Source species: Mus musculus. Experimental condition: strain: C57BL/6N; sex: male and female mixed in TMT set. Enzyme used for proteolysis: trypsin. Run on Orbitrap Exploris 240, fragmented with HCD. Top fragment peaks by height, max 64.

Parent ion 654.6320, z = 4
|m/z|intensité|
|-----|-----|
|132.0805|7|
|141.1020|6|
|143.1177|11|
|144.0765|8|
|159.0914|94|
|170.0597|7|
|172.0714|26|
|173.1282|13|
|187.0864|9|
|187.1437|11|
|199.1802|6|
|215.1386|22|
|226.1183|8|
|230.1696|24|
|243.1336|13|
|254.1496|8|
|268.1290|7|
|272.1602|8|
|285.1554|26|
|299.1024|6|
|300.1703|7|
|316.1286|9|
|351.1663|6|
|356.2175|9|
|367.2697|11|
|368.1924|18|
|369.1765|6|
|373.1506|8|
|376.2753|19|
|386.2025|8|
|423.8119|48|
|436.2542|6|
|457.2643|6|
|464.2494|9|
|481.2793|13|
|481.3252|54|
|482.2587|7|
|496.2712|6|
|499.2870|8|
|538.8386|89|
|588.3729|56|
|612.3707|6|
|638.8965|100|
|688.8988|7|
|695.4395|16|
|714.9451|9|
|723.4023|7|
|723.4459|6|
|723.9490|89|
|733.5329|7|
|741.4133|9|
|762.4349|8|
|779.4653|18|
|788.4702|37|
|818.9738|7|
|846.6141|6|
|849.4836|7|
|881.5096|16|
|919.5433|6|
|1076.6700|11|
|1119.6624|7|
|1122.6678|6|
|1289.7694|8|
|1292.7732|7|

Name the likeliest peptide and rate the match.
#1 NGLTLIELWEGLTVDDIK(tmt)K(tmt) [99%]

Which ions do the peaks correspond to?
[(376.2753, "y1"), (733.5329, "y2"), (367.2697, "y2^2+"), (846.6141, "y3"), (423.8119, "y3^2+"), (481.3252, "y4^2+"), (1076.6700, "y5"), (538.8386, "y5^2+"), (588.3729, "y6^2+"), (638.8965, "y7^2+"), (695.4395, "y8^2+"), (723.9490, "y9^2+"), (788.4702, "y10^2+"), (881.5096, "y11^2+"), (172.0714, "b2"), (285.1554, "b3"), (386.2025, "b4"), (499.2870, "b5"), (612.3707, "b6"), (741.4133, "b7"), (714.9451, "y9-18^2+"), (779.4653, "y10-18^2+"), (268.1290, "b3-17"), (368.1924, "b4-18"), (369.1765, "b4-17"), (481.2793, "b5-18"), (482.2587, "b5-17"), (723.4023, "b7-18"), (144.0765, "a2"), (187.1437, "int. LT-28"), (215.1386, "int. LT"), (243.1336, "int. IE"), (254.1496, "int. GLT-18"), (272.1602, "int. GLT"), (300.1703, "int. LW"), (316.1286, "int. WE"), (356.2175, "int. LIE"), (373.1506, "int. WEG"), (457.2643, "int. TLIE"), (159.0914, "imm W"), (230.1696, "intact tag")]

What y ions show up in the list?
y1, y2, y3, y4, y5, y6, y7, y8, y9, y10 and y11.

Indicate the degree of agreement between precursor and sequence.
Referenced to the computed m/z of 654.6320, the error is +0.1 ppm.